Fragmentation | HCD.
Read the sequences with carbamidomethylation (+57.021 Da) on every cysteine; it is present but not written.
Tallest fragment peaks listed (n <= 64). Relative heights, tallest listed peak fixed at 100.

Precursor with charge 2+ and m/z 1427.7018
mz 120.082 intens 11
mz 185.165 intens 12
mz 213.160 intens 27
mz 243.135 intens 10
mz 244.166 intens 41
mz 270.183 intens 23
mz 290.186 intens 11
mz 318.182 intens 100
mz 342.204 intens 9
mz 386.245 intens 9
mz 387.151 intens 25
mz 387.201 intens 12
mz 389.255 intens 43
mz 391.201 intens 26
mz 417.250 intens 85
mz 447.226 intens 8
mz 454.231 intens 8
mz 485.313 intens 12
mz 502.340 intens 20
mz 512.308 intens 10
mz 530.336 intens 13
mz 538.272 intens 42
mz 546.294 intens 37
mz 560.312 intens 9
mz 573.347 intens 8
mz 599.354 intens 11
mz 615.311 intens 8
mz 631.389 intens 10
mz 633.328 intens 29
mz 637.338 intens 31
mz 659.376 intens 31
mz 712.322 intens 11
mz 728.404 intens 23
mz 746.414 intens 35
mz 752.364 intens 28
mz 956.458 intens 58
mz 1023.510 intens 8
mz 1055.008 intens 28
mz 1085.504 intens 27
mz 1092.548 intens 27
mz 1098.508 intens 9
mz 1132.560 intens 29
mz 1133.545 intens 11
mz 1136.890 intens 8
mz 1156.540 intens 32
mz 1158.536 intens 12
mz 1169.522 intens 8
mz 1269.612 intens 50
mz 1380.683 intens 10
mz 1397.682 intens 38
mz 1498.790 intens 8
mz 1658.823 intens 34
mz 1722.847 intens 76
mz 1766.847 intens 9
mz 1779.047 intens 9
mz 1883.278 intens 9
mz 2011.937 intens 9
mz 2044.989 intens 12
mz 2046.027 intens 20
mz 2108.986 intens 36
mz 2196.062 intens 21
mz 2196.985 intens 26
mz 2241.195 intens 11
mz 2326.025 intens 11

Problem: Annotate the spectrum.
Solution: 244.17 [y2 +PK], 391.20 [y3 +M[Oxidation]], 538.27 [y4 +F], 637.34 [y5 +V], 752.36 [y6 +D], 956.46 [y8 +GF], 1085.50 [y9 +E], 1156.54 [y10 +A], 1269.61 [y11 +L], 1397.68 [y12 +Q], 1722.85 [y15 +PEV], 2011.94 [y18 +SSD], 2108.99 [y19 +P], 1055.01 [y19^2+], 1098.51 [y20^2+ +S], 318.18 [b3 +FGI], 417.25 [b4 +V], 530.34 [b5 +L], 659.38 [b6 +E], 746.41 [b7 +S], 1132.56 [b11], 2044.99 [y19-CH4SO], 728.40 [b7-H2O], 290.19 [a3], 389.26 [a4], 502.34 [a5], 185.17 [internal IV-CO], 213.16 [internal IV], 243.14 [internal LE], 270.18 [internal GIV], 342.20 [internal VLE], 387.15 [internal PSSD], 454.23 [internal PEVQ], 120.08 [imm(F)]

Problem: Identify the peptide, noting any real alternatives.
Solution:
1. FGIVLESPSSDPEVQLAEGFDVFM[Oxidation]PK	0.99

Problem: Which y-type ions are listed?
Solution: y2, y3, y4, y5, y6, y8, y9, y10, y11, y12, y15, y18, y19 and y20.